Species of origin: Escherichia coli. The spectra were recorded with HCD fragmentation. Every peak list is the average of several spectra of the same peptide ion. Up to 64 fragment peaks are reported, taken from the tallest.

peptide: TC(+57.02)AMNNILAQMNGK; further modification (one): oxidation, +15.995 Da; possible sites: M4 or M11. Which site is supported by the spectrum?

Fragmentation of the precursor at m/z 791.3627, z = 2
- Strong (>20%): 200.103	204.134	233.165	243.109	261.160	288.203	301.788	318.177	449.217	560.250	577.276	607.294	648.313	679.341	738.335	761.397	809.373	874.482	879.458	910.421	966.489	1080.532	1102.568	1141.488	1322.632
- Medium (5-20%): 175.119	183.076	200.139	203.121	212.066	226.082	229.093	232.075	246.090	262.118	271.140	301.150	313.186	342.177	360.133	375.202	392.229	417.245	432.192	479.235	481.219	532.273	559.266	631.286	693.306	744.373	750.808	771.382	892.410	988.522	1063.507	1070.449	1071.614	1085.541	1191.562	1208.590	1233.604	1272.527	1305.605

The peptide is TC(+57.02)AM(+15.99)NNILAQMNGK, with the modification on M4. The evidence from y4 at 449.217, y6 at 648.313 and y7 at 761.397 fits M4 and not M11.

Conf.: 0.99
Fragment assignments: {"204.134": "y2", "318.177": "y3", "449.217": "y4", "577.276": "y5", "648.313": "y6", "761.397": "y7", "874.482": "y8", "988.522": "y9", "1102.568": "y10", "301.150": "y3-NH3", "432.192": "y4-NH3", "560.250": "y5-NH3", "631.286": "y6-NH3", "744.373": "y7-NH3", "1085.541": "y10-NH3", "313.186": "LAQ internal", "342.177": "NNI internal"}